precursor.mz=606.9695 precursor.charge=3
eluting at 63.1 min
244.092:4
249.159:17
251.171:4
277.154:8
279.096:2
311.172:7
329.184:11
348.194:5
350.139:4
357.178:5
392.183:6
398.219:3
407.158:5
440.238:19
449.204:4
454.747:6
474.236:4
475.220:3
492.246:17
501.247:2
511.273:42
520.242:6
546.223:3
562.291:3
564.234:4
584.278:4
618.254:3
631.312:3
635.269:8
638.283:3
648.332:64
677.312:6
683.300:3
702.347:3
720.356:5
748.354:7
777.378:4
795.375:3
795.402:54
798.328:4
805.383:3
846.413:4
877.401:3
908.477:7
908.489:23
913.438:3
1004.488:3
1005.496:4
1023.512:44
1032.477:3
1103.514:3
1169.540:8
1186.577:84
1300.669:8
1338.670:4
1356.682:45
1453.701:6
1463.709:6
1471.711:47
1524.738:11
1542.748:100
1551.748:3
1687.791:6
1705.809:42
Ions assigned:
- internal ADG, 244.092
- a2, 249.159
- b2, 277.154
- internal YD, 279.096
- b3, 348.194
- internal ADGI, 357.178
- internal IYD, 392.183
- internal LFH, 398.219
- internal YADG, 407.158
- y4, 440.238
- internal DGIY, 449.204
- y8^2, 454.747
- a5, 492.246
- y5, 511.273
- b5, 520.242
- y6-17, 631.312
- y6, 648.332
- y7, 795.402
- y8, 908.489
- y9-18, 1005.496
- y9, 1023.512
- y10-17, 1169.540
- y10, 1186.577
- y12-18, 1338.670
- y12, 1356.682
- y13-18, 1453.701
- y13, 1471.711
- y14-18, 1524.738
- y14, 1542.748
- y15-18, 1687.791
- y15, 1705.809
Best candidate: IYADGIYDLFHAGHAR
Probability correct: 0.99
Modified residues: none
Elemental formula: C84H119N23O23
Precursor error: +1.0 ppm
Explained intensity: 83%
Cleavages seen: 12 of 15
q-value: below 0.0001

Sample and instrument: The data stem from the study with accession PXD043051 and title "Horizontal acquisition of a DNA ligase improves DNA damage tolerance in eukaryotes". In terms of species, the sample is from Adineta vaga. Sample conditions: material: whole animal soluble protein extract. The proteins underwent trypsin digestion. Mass spectrometer used: timsTOF Pro.